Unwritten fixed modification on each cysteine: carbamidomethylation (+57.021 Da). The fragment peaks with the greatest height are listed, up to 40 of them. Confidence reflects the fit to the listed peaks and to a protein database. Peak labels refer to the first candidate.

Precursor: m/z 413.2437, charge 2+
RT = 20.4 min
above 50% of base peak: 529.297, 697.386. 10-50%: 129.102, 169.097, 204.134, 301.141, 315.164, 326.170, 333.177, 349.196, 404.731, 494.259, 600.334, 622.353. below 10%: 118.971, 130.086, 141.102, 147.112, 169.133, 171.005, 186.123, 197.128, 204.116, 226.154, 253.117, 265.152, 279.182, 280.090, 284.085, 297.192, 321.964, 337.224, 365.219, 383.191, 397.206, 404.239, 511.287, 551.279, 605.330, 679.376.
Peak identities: y7 at 697.39, y5 at 529.30, y1-H2O at 129.10, y2 at 204.13, y6 at 600.33, precursor-NH3(2+) at 404.73, y7(2+) at 349.20, int. PVE at 326.17, y3 at 333.18, int. PAPVE at 494.26, y3-H2O at 315.16, b6 at 622.35, int. PA at 169.10, precursor-H2O(2+) at 404.24, b2 at 226.15, b3-H2O at 279.18, int. PA-CO at 141.10, b7 at 679.38, b3 at 297.19, y2-H2O at 186.12, y1 at 147.11, int. PAPV at 365.22, y5-H2O at 511.29, b6-NH3 at 605.33, int. PV-CO at 169.13, int. PV at 197.13, int. APVE at 397.21, y1-NH3 at 130.09, int. PVEG at 383.19, y5(2+) at 265.15, int. PAPVEG at 551.28
First choice: KPAPVEGK [secure]
Mods: none; Formula: C37H64N10O11; Monoisotopic mass: 824.4756 Da; Precursor error: -3.3 ppm; Protein match: Reticulon-1 (RTN1, Q16799); Protein positions: 241-248; Taxon: Homo sapiens; Neutral mass: 824.473 Da; Order not shown by the fragments: P4-V5

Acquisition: The sample was sourced from Homo sapiens. Peptides were fragmented with HCD.